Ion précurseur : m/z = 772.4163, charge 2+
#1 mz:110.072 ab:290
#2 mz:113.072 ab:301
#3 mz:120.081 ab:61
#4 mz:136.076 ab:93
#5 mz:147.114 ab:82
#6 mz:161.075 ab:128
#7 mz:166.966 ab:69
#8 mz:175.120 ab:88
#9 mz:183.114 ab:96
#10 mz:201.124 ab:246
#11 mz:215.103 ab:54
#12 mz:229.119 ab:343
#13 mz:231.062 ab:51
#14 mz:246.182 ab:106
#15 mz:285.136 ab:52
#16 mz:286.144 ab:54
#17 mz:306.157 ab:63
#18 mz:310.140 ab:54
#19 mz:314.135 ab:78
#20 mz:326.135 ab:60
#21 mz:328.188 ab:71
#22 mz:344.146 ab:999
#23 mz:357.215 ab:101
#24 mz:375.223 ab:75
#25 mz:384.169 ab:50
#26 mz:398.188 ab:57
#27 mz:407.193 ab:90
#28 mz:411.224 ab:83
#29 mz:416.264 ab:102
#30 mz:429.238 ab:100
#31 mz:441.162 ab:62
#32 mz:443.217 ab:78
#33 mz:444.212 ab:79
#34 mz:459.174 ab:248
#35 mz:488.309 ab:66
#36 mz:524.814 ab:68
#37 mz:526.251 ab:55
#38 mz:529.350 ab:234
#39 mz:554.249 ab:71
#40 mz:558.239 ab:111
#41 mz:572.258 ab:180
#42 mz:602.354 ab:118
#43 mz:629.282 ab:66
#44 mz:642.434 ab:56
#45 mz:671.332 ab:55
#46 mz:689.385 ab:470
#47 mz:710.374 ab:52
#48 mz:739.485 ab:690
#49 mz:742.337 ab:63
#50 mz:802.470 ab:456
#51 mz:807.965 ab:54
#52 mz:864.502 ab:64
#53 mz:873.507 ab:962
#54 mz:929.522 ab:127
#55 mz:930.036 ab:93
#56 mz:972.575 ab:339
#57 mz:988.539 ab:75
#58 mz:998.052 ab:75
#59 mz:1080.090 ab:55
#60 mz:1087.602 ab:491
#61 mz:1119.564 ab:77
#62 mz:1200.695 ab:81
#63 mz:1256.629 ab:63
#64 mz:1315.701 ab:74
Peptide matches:
- LDDLDVALSNLEVK - high
Molecular formula: C67H114N16O25 | Calculated monoisotopic mass: 1542.8141 Da | Matched intensity: 59% | Backbone bonds with an ion: 12 of 13 | Protein match: Fermitin family homolog 3 (FERMT3, Q86UX7) | Position in protein: 320-333 | Species: Homo sapiens | Neutral mass: 1542.818 Da | Residues whose order the peaks leave open: L1-D2
Peaks accounted for:
y1 147.114
a2 201.124
internal-DV 215.103
b2 229.119
internal-DD 231.062
y2 246.182
b3-H2O 326.135
internal-LDV 328.188
b3 344.146
y3-H2O 357.215
y3 375.223
internal-DLDV 443.217
internal-SNLE 444.212
internal-DDLD 459.174
y4 488.309
b5-H2O 554.249
b5 572.258
y5 602.354
b6 671.332
y6 689.385
y7 802.470
y8 873.507
y9 972.575
y10 1087.602
y11 1200.695

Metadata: Derived from Homo sapiens. The experiment used HCD for fragmentation.